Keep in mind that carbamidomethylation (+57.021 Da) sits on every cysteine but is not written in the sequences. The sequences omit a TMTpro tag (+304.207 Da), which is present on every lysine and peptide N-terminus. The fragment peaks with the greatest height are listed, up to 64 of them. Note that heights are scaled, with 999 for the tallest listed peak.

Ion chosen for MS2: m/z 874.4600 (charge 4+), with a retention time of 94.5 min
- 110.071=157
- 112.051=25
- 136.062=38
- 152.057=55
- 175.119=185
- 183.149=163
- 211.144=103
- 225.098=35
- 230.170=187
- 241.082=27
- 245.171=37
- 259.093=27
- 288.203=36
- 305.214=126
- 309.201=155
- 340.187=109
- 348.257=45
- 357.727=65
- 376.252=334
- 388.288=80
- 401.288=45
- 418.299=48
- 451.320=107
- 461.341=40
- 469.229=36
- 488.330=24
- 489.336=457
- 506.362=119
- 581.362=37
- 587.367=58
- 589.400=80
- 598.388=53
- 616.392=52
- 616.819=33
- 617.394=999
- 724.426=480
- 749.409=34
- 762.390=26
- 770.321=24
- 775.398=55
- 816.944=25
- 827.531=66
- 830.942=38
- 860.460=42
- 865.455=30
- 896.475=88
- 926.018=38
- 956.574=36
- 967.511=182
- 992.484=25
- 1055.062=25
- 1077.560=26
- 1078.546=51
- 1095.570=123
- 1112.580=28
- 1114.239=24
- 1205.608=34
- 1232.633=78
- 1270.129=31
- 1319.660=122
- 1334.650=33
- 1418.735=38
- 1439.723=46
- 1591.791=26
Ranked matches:
- ALQPLEEGEDEEKVSHQAGDHWLIR (prob. 99%)
Chemical formula: C141[13C]14H242N38[15N]4O49 | Cleavages seen: 20 of 24 | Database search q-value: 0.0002 | Source protein: Major vault protein (MVP, Q14764) | Taxon: Homo sapiens | Precursor neutral mass: 3493.811 Da | Residues whose order the peaks leave open: P4-L5, G8-E9, G19-D20
Fragment assignments: 110.07 immonium H, 175.12 y1, 183.15 internal PL-CO, 211.14 internal PL, 225.10 internal SH, 241.08 internal EE-H2O, 259.09 internal EE, 288.20 y2, 305.21 whole tag, 340.19 internal PLE, 348.26 a1, 376.25 b1, 401.29 y3, 461.34 a2, 469.23 internal PLEE, 489.34 b2, 587.37 y4, 589.40 a3, 616.82 y10++, 617.39 b3, 724.43 y5, 827.53 b5, 896.48 y7, 926.02 y13++, 956.57 b6, 967.51 y8, 1055.06 y15++, 1077.56 y9-H2O, 1078.55 y9-NH3, 1095.57 y9, 1112.58 y16++, 1205.61 y18++, 1232.63 y10, 1270.13 y19++, 1319.66 y11, 1334.65 y20++, 1418.74 y12, 1439.72 y22++

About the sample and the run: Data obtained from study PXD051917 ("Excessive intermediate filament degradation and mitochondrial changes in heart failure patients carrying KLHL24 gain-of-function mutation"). The origin of the sample is Homo sapiens. Protein cleavage by trypsin. Setup: Orbitrap Exploris 480, HCD.